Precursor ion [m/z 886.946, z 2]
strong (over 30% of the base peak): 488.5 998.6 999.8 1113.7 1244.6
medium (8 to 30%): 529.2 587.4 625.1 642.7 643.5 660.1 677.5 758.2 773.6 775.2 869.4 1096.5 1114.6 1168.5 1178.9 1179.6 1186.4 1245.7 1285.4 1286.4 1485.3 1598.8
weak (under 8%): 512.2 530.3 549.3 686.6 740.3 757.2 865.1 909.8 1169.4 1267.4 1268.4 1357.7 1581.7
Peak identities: y4 488.5 | y5 587.4 | y6 686.6 | y7 773.6 | y9 998.6 | y10 1113.7 | y11 1244.6 | y12 1357.7 | b5 529.2 | b6 660.1 | b7 775.2 | b11 1186.4 | b12 1285.4 | b15 1598.8 | y10-NH3 1096.5 | b5-NH3 512.2 | b7-H2O 757.2 | b7-NH3 758.2 | b11-H2O 1168.5 | b12-H2O 1267.4 | b15-NH3 1581.7 | b5 isotope 530.3 | y10 isotope 1114.6 | y11 isotope 1245.7 | b12 isotope 1286.4
Proposed peptide: DADNLMDPQSVVSLLR
Match probability: 99%
PTMs: none
Intensity explained: 78%
Backbone bonds with an ion: 9 of 15
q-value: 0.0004
Taxon: Oryza sativa
Measured neutral mass: 1771.877 Da

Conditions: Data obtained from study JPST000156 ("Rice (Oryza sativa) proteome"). This sample is of Oryza sativa origin. Conditions of this sample: material: undifferentiated cultured cells; extract: tryptic digest. Proteins were digested with trypsin. MS instrument: LTQ Orbitrap. Fragment tolerance: 0.5 m/z.